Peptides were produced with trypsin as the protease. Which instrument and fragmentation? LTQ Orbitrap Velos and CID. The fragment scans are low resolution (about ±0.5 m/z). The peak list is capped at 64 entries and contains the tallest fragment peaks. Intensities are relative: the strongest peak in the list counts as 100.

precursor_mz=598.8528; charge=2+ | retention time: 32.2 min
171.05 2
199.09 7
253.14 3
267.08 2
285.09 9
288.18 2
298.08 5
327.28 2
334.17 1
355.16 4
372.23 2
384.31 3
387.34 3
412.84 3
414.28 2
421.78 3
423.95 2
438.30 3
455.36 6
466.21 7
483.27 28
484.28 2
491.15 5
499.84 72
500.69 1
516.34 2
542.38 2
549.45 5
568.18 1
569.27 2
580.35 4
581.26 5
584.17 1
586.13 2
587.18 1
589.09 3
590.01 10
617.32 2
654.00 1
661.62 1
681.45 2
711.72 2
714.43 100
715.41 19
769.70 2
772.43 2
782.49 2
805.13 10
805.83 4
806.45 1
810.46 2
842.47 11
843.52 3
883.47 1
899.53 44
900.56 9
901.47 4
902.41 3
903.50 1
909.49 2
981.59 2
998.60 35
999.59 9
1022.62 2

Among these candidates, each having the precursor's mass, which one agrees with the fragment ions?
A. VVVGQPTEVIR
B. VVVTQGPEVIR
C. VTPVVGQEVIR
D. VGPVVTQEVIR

Option A, VVVGQPTEVIR. In terms of matched b and y ions, the counts are 20 for A, 14 for B, 10 for C and 8 for D.

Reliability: 0.99
Labelled peaks:
y2 +IR	288.18
y3 +V	387.34
y4 +E	516.34
y5 +T	617.32
y6 +P	714.43
y7 +Q	842.47
y7++	421.78
y8 +G	899.53
y9 +V	998.60
y9++	499.84
y10++ +V	549.45
b2 +VV	199.09
b3 +V	298.08
b4 +G	355.16
b5 +Q	483.27
b6 +P	580.35
b8 +TE	810.46
b9 +V	909.49
b10 +I	1022.62
b5-NH3	466.21
precursor-H2O++	590.01
b5 M+1	484.28
y6 M+1	715.41
y7 M+1	843.52
y8 M+1	900.56
y9 M+1	999.59